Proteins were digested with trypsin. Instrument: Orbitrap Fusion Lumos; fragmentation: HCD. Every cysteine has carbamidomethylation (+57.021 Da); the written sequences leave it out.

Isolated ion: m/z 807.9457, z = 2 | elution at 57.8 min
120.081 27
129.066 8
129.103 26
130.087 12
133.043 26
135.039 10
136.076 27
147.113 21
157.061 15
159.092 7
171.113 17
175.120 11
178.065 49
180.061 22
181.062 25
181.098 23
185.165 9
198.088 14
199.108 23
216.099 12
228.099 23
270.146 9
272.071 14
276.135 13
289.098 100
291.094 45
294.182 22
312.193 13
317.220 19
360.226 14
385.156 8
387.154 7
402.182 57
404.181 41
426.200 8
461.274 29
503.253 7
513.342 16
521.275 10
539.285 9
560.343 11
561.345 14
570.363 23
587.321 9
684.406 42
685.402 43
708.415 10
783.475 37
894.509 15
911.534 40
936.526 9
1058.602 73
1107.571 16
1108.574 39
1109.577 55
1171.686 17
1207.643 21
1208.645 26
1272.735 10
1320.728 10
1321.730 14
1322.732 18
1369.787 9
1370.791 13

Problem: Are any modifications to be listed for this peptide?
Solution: No, there is none to report.

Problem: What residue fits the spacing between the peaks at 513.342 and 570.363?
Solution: The interval measures 57.021 and matches glycine (G), residue mass 57.021.

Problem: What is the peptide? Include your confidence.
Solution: {"SSAPTLFQVNGPVGLK": 0.99}

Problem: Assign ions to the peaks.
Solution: 1058.60 (y10), 685.40 (y13^2+), 684.41 (y7), 911.53 (y9), 783.48 (y8), 120.08 (F immonium), 129.10 (y1-18), 570.36 (y6), 228.10 (b3-18), 294.18 (internal PTL-18), 147.11 (y1), 317.22 (y3), 1171.69 (y11), 513.34 (y5), 157.06 (b2-18), 894.51 (y9-17), 312.19 (internal PTL), 1370.79 (y13 iso1), 130.09 (y1-17), 1272.74 (y12), 270.15 (internal APT), 1369.79 (y13), 539.29 (b6-18), 587.32 (internal PTLFQ), 426.20 (b5-18)